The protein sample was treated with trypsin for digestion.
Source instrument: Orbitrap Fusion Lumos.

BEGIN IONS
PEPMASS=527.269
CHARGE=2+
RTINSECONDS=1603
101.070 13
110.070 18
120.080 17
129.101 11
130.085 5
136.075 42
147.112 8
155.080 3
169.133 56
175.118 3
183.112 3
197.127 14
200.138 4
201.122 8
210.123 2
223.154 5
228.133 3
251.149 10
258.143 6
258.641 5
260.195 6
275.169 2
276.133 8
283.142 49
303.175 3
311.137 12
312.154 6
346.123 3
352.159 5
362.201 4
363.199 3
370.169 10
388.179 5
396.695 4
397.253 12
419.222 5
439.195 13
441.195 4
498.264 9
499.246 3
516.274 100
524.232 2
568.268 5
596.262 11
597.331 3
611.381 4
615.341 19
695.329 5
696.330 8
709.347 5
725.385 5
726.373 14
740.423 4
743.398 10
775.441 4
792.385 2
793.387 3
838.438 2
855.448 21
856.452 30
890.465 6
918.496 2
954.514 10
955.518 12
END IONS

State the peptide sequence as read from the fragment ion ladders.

Given a precursor m/z of 527.269 and a charge of 2+, the neutral mass equals 1052.523 Da.

With water plus a proton (19.018) as the starting point, the y ladder from the C-terminus reads:
y1 147.112: +128.094 = K
y2 275.169: +128.057 = Q
y3 362.201: +87.032 = S
y4 419.222: +57.021 = G
y5 516.274: +97.052 = P
y6 615.341: +99.067 = V
y7 743.398: +128.057 = Q
y8 890.465: +147.067 = F
Step from the final y ion to the whole peptide (MH+): 163.07 = Y

The b ions, taken from the N-terminus, build up from a proton (1.007):
b2 311.137: +310.130 = perhaps F + Y (order unknown)
b3 439.195: +128.058 = Q

The peptide in the match is YFQVPGSQK, at 1052.529 Da by calculation.

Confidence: confident
Matched peaks:
* 101.070 = Imm-Q
* 120.080 = Imm-F
* 129.101 = y1-H2O
* 130.085 = y1-NH3
* 136.075 = Imm-Y
* 147.112 = y1
* 155.080 = int PG
* 169.133 = int VP-CO
* 197.127 = int VP
* 200.138 = int QV-CO
* 228.133 = int QV
* 258.143 = y2-NH3
* 258.641 = y5^2+
* 275.169 = y2
* 276.133 = int FQ
* 283.142 = a2
* 311.137 = b2
* 362.201 = y3
* 363.199 = y7-H2O^2+
* 370.169 = int PGSQ
* 419.222 = y4
* 439.195 = b3
* 498.264 = y5-H2O
* 499.246 = y5-NH3
* 516.274 = y5
* 597.331 = y6-H2O
* 615.341 = y6
* 725.385 = y7-H2O
* 726.373 = y7-NH3
* 743.398 = y7
* 890.465 = y8